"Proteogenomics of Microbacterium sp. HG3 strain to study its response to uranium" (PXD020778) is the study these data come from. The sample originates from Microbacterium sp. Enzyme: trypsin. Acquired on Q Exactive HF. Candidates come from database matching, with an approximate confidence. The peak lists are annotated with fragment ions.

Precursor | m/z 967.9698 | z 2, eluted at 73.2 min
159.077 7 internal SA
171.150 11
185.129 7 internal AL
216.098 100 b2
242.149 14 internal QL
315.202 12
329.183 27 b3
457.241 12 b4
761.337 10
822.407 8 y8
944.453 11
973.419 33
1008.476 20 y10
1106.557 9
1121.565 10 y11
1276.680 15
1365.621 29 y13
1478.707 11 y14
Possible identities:
  SQLQIDEIDADSALAM[+15.9949]AK | 90%
Formula: C80H135N21O32S
Monoisotopic mass: 1933.9303 Da
Bonds covered: 7 of 17
Neutral mass: 1933.925 Da